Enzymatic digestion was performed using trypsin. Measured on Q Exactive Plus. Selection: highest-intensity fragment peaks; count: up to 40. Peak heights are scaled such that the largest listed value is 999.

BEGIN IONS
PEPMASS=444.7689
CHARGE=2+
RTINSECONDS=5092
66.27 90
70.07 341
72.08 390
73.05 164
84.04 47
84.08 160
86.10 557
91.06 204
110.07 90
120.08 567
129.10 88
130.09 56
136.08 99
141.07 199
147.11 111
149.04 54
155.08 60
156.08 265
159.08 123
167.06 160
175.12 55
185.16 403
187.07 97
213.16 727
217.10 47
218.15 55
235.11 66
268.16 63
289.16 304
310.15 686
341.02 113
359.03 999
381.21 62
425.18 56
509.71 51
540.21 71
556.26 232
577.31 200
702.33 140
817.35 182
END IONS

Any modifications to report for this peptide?
No reportable modification.

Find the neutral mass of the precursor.
M = (m/z − 1.00728) × 2 = 887.523 Da.

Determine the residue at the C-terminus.
The residue is histidine (H).

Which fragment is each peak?
y1+ +H (156.08), y3+ +PG (310.15), y6+ +PGI (577.31), y6++ (289.16), b2+ +VL (213.16), a2+ (185.16), int PG (155.08), int PGI (268.16), imm(P) (70.07), imm(V) (72.08), imm(L/I) (86.10), imm(H) (110.07)

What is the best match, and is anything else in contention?
VLVPGIPGH
Conf.: 0.90